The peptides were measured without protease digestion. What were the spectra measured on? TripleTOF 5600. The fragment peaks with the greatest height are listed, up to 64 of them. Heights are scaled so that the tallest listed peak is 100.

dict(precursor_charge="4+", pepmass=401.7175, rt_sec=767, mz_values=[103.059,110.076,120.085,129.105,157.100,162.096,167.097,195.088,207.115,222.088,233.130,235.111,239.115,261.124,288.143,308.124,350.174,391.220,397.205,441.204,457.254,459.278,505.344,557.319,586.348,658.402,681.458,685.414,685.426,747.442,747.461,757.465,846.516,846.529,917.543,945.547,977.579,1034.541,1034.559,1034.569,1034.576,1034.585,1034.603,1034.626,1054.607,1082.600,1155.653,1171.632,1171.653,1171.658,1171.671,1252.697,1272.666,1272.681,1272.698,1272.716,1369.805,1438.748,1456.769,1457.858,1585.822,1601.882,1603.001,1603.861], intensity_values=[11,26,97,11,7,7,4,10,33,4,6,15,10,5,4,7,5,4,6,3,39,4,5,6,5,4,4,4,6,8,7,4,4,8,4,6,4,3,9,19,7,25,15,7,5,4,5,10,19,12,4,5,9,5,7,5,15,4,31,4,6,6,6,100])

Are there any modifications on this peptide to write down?
No, none.

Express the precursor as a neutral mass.
First m/z − 1.00728, then × 4: 1602.841 Da.

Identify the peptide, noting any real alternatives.
* FSPTHGMVIRKPYA | 99%

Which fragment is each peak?
350.174: y3+, 747.442: y6+, 846.516: y7+, 977.579: y8+, 1034.585: y9+, 1171.632: y10+, 391.220: y10+++, 1272.681: y11+, 457.254: y12+++, 1456.769: y13+, 235.111: b2+, 1438.748: y13-H2O+, 120.085: a1+, 207.115: a2+, 397.205: precursor-H2O++++, 1603.861: precursor+, 288.143: int. GMV

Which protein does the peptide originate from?
CD226 antigen (CD226, Q15762), residues 63 to 76.

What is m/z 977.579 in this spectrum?
That's y8+ at m/z 977.579, in other words the last 8 residues (MVIRKPYA), charge 1+.

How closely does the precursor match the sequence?
Error in ppm: +4.2 (calculated m/z 401.7158).

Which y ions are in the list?
y3, y6, y7, y8, y9, y10, y11, y12 and y13.